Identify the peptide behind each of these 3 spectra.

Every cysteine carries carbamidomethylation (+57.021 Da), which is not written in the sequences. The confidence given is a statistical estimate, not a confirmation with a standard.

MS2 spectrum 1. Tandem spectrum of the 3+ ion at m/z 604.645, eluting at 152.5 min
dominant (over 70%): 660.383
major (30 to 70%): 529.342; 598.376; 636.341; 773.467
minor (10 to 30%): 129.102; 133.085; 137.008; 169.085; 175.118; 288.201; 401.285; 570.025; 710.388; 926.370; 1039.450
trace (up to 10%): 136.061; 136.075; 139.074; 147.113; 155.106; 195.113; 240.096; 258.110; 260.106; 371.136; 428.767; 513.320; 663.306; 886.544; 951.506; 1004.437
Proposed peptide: EDSYKDSTLIMQLLR
Certainty: 0.99
Modified residues: none
Monoisotopic mass: 1810.9135 Da
Bond coverage: 7 of 14
Observed mass: 1810.913 Da
Specificity: one end was not made by the enzyme
Peak identities: y1 (175.118); y2 (288.201); y3 (401.285); y4 (529.342); y5 (660.383); y6 (773.467); y7 (886.544); b8 (926.370); b9 (1039.450); int(MQ) (260.106); imm Y (136.075)

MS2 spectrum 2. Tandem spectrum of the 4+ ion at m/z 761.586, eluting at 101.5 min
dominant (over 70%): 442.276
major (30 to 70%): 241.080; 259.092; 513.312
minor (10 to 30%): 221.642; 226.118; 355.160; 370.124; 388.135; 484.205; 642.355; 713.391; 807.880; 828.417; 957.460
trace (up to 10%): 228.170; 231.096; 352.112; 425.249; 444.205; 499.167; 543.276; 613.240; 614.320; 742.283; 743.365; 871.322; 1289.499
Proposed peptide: GLPQEEEEEEEEEEEAAKEDAEAPGIR at M+1
Certainty: 0.90
Modified residues: none
Monoisotopic mass: 3041.3109 Da
Bond coverage: 10 of 26
Observed mass: 3042.315 Da (M+1 peak)
Peak identities: y4 (442.276); y4 2+ (221.642); y5 (513.312); y6 (642.355); y7 (713.391); y8 (828.417); y9 (957.460); y10 2+ (543.276); y12 2+ (614.320); y14 2+ (743.365); y15 2+ (807.880); y4-NH3 (425.249); int(PQ) (226.118); int(EE-CO) (231.096); int(EE-H2O) (241.080); int(EE) (259.092); int(PQE) (355.160); int(EEE-H2O) (370.124); int(EEE) (388.135); int(AKED) (444.205); int(PQEE) (484.205); int(PQEEE) (613.240); int(PQEEEE) (742.283)

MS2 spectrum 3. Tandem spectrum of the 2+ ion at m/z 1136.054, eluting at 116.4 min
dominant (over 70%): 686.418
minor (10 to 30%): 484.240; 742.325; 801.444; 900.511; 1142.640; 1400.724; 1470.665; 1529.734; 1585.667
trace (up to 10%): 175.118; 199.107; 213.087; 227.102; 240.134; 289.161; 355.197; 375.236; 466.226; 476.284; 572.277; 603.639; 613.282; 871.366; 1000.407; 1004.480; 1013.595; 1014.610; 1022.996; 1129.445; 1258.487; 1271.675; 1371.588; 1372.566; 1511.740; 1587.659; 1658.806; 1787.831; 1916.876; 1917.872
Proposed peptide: PEKEEEEEEELVDPLTTVR
Certainty: 0.90
Modified residues: none
Monoisotopic mass: 2270.0802 Da
Bond coverage: 15 of 18
Observed mass: 2270.093 Da
Specificity: one end was not made by the enzyme
Peak identities: y1 (175.118); y3 (375.236); y4 (476.284); y6 (686.418); y7 (801.444); y8 (900.511); y9 (1013.595); y10 (1142.640); y11 (1271.675); y12 (1400.724); y14 (1658.806); y15 (1787.831); y16 (1916.876); y17 2+ (1022.996); b2 (227.102); b3 (355.197); b4 (484.240); b5 (613.282); b6 (742.325); b7 (871.366); b8 (1000.407); b9 (1129.445); b10 (1258.487); b11 (1371.588); b13 (1585.667); y13-H2O (1511.740); b4-H2O (466.226); a2 (199.107); int(DP) (213.087); y16 isotope (1917.872)

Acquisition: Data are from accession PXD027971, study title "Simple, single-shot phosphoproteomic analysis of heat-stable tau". Organisms in this study: Macaca mulatta and Rattus norvegicus. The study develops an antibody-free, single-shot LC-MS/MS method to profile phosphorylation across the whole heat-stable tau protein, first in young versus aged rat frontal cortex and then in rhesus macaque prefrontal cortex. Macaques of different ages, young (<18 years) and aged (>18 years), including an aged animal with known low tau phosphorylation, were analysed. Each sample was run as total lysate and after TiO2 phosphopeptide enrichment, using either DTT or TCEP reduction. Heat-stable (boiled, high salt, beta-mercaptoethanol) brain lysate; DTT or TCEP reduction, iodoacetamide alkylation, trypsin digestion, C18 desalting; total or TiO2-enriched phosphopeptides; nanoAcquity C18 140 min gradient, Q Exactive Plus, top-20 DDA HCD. Sample details: material: dorsolateral prefrontal cortex; time: 7 years of age; age group: young; extract: heat-stable fraction, total lysate (unenriched). Protease for the digest: trypsin.